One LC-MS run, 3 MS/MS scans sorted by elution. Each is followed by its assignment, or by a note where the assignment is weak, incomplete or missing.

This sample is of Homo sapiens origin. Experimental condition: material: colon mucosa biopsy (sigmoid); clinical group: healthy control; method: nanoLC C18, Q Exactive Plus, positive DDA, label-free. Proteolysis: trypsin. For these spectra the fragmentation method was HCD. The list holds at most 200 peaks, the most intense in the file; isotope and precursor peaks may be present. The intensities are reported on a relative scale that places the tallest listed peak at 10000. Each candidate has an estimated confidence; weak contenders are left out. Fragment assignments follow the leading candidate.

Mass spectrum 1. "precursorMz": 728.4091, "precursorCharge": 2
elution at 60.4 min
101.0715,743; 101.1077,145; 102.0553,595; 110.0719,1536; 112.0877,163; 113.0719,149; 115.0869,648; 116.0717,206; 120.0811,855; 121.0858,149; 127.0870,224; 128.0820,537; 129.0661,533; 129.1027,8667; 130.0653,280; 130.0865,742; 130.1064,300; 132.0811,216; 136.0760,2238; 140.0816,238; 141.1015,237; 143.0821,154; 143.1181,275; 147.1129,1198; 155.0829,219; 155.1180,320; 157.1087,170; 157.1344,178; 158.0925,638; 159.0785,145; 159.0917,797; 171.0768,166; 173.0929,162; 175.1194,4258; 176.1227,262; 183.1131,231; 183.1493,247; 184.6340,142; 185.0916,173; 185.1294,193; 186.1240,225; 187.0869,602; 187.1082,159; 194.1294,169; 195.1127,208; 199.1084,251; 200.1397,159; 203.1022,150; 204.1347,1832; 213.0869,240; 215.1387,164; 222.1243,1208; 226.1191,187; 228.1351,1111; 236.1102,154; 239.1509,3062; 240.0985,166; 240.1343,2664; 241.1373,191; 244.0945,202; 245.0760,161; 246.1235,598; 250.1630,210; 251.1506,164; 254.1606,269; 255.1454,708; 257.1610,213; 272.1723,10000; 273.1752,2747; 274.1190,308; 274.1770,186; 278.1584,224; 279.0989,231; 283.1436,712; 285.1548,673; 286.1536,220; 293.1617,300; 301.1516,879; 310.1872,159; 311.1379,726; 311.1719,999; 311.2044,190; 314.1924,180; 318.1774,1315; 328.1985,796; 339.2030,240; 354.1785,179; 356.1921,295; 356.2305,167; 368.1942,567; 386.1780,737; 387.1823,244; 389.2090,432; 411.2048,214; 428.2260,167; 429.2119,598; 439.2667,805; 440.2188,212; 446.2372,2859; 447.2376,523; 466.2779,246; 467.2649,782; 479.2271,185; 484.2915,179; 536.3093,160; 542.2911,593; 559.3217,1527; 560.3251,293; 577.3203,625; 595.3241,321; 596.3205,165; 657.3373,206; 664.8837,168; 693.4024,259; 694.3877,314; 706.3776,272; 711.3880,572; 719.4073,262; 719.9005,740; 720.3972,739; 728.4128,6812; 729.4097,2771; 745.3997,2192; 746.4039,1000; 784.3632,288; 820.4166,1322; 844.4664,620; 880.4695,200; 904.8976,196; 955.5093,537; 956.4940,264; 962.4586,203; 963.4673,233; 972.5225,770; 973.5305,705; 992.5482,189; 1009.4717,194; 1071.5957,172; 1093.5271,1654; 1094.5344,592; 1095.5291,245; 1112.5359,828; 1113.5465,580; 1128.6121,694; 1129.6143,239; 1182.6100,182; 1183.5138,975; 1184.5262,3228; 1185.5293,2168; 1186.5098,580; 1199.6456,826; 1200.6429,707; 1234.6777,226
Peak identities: 147.1129 = y(1) +K; 204.1347 = y(2) +G; 318.1774 = y(3) +N; 389.2090 = y(4) +A; 446.2372 = y(5) +G; 559.3217 = y(6) +L; 745.3997 = y(7) +W; 844.4664 = y(8) +V; 972.5225 = y(9) +Q; 1071.5957 = y(10) +V; 1128.6121 = y(11) +G; 1199.6456 = y(12) +A; 257.1610 = b(2) +QK; 328.1985 = b(3) +A; 484.2915 = b(5) +GV; 129.1027 = y(1)-H2O; 130.0865 = y(1)-NH3; 186.1240 = y(2)-H2O; 187.1082 = y(2)-NH3; 301.1516 = y(3)-NH3; 429.2119 = y(5)-NH3; 542.2911 = y(6)-NH3; 955.5093 = y(9)-NH3; 239.1509 = b(2)-H2O; 240.1343 = b(2)-NH3; 310.1872 = b(3)-H2O; 311.1719 = b(3)-NH3; 368.1942 = b(4)-NH3; 466.2779 = b(5)-H2O; 467.2649 = b(5)-NH3; 595.3241 = b(6)-NH3; 693.4024 = b(7)-H2O; 694.3877 = b(7)-NH3; 880.4695 = b(8)-NH3; 1234.6777 = b(12)-H2O; 101.0715 = a(1); 719.4073 = precursor-H2O 2+; 719.9005 = precursor-NH3 2+; 228.1351 = int(AGV); 285.1548 = int(GVQ); 356.1921 = int(AGVQ); 356.2305 = int(KAGV); 428.2260 = int(WLGA); 101.1077 = immonium K; 159.0917 = immonium W; 130.1064 = y(1)-H2O M+1; 241.1373 = b(2)-NH3 M+1; 447.2376 = y(5) M+1; 560.3251 = y(6) M+1; 720.3972 = precursor-NH3 2+ M+1; 746.4039 = y(7) M+1; 973.5305 = y(9) M+1; 1129.6143 = y(11) M+1; 1200.6429 = y(12) M+1
Best hit: QKAGVQVWLGANGK
ID confidence: confident

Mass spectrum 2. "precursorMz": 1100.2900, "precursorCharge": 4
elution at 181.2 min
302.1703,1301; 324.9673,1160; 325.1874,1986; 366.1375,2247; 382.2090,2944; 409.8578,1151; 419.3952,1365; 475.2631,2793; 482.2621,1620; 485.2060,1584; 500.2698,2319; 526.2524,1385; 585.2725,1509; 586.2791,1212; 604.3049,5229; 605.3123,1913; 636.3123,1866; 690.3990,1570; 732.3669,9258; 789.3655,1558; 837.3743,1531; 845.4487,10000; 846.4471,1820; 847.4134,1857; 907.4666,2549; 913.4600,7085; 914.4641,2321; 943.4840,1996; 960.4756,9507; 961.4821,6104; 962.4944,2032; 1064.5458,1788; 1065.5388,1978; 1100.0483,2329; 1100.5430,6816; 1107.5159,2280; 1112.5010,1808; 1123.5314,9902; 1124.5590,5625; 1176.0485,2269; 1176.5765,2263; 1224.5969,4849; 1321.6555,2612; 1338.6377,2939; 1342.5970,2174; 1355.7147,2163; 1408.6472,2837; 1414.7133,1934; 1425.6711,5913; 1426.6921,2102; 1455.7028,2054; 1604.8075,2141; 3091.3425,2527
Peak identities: 475.2631 = y(4); 604.3049 = y(5) +E; 732.3669 = y(6) +Q; 845.4487 = y(7) +L; 960.4756 = y(8) +D; 1123.5314 = y(9) +Y; 1224.5969 = y(10) +T; 1338.6377 = y(11) +N; 1425.6711 = y(12) +S; 302.1703 = b(3) +STL; 1408.6472 = y(12)-NH3; 1426.6921 = y(26)-NH3 2+; 1107.5159 = b(10)-NH3; 382.2090 = int(QPGV); 636.3123 = int(PATHTQ); 605.3123 = y(5) M+1; 846.4471 = y(7) M+1; 961.4821 = y(8) M+1
Best hit: STLMDTLFNTKFEGEPATHTQPGVQLQSNTYDLQESNVR with an M+1 precursor
ID confidence: likely
Close rivals: STLMDTLFN(+0.98)TKFEGEPATHTQPGVQLQSNTYDLQESNVR - unlikely; STLMDTLFNTKFEGEPATHTQ(+0.98)PGVQLQSNTYDLQESNVR - unlikely

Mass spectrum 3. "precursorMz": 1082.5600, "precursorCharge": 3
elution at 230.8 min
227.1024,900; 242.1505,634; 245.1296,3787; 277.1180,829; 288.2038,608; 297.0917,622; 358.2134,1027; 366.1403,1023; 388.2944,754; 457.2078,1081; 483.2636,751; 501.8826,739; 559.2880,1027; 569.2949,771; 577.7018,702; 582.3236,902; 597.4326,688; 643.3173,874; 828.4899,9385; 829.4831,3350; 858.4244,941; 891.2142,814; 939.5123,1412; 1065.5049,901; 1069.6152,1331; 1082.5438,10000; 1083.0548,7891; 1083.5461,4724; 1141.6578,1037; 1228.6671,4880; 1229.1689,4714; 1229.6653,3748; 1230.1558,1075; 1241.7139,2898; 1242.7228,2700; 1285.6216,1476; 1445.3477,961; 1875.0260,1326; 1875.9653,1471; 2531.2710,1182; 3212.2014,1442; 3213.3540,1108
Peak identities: 388.2944 = y(3) +KLK; 828.4899 = y(7); 1069.6152 = y(9) +LQ; 1241.7139 = y(11) +TA; 1228.6671 = y(22) 2+; 939.5123 = y(8)-NH3; 457.2078 = b(4)-H2O; 227.1024 = int(PE); 242.1505 = int(LQ); 245.1296 = int(PF); 277.1180 = int(FE); 358.2134 = int(PFL); 559.2880 = int(PFLSN); 569.2949 = int(PEVDK); 1229.1689 = y(22) 2+ M+1; 1229.6653 = y(22) 2+ M+2; 1242.7228 = y(11) M+1
Best hit: ETPFLSNPGTNLVFEDEITALQPEVDKLK with an M+1 precursor
ID confidence: possible
Close rivals: ETPFLSN(+0.98)PGTNLVFEDEITALQPEVDKLK - unlikely
The 1 Da shift has two readings: isotope or deamidation.